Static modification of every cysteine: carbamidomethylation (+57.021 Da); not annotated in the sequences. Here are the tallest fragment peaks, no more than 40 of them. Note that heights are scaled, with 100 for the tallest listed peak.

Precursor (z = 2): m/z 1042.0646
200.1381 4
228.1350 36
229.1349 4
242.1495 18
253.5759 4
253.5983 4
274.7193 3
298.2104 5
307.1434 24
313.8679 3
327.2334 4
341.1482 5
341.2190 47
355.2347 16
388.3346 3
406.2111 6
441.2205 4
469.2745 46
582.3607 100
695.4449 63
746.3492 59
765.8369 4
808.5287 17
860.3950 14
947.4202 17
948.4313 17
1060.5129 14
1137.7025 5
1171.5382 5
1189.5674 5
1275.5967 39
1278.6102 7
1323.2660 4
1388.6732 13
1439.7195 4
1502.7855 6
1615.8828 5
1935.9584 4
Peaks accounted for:
| m/z | ion |
|---|---|
| 1388.6732 | y12 |
| 469.2745 | b4 |
| 582.3607 | b5 +I |
| 695.4449 | b6 +L |
Putative peptide: KPKDILKPFDLEACPPSK, tentative
Measured neutral mass: 2082.115 Da

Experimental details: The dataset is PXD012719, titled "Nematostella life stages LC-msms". In terms of species, the sample is from Nematostella vectensis. The digesting enzyme was trypsin. MS instrument: Q Exactive. Multiply charged fragments may be listed at their singly charged m/z, since the data were charge-deconvoluted.